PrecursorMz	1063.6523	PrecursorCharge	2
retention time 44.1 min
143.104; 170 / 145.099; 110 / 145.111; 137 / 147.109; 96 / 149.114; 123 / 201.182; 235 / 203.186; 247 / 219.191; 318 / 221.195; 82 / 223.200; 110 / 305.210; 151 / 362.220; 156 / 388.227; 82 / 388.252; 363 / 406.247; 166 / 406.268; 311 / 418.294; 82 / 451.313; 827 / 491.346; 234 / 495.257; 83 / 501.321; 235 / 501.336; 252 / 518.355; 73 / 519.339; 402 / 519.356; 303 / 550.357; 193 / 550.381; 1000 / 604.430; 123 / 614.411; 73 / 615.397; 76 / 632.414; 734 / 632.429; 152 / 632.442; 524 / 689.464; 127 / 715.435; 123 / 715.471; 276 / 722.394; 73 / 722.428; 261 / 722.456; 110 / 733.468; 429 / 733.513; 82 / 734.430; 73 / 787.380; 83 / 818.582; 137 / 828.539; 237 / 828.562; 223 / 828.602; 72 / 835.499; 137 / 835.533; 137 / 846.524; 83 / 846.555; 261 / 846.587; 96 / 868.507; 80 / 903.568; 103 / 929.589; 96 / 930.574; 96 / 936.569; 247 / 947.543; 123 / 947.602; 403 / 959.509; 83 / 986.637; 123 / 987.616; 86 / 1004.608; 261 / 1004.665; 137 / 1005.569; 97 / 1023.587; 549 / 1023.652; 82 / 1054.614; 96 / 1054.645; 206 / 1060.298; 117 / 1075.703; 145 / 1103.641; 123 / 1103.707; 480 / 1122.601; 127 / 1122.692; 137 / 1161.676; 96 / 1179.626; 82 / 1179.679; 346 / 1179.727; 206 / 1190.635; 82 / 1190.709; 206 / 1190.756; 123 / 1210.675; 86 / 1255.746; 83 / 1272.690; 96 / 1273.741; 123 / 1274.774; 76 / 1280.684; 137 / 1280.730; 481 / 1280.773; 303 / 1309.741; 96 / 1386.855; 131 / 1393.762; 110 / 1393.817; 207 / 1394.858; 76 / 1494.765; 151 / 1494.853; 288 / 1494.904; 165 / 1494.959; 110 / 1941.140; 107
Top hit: [+304.2054]-TILTLTGVSTLGDVK[+304.2054] (prob. 0.99)
Chemical formula: C81[13C]14H168N22[15N]2O29
Calculated mass: 2125.2819 Da
Explained intensity: 49%
Bonds covered: 13 of 14
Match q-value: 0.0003
Taxon: Felis catus
Measured neutral mass: 2125.290 Da
Residues the ladder does not order: G12-D13
What each peak is: 305.210 = whole tag; 406.268 = b1; 451.313 = y1; 491.346 = a2; 501.336 = b2-H2O; 519.339 = b2; 550.381 = y2; 604.430 = a3; 614.411 = b3-H2O; 632.429 = b3; 715.471 = b4-H2O; 722.428 = y4; 733.468 = b4; 828.539 = b5-H2O; 835.533 = y5; 846.555 = b5; 929.589 = b6-H2O; 936.569 = y6; 947.602 = b6; 1004.608 = b7; 1005.569 = y7-H2O; 1023.587 = y7; 1054.645 = precursor-H2O^2; 1103.707 = b8; 1161.676 = y9-H2O; 1179.679 = y9; 1190.709 = b9; 1273.741 = b10-H2O; 1280.730 = y10; 1386.855 = b11-H2O; 1393.817 = y11; 1494.853 = y12

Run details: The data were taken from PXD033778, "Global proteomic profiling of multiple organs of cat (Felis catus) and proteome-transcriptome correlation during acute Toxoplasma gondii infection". The sample under study is from Felis catus. The proteins had been digested by trypsin. The experiment used TripleTOF 5600 as its mass spectrometer.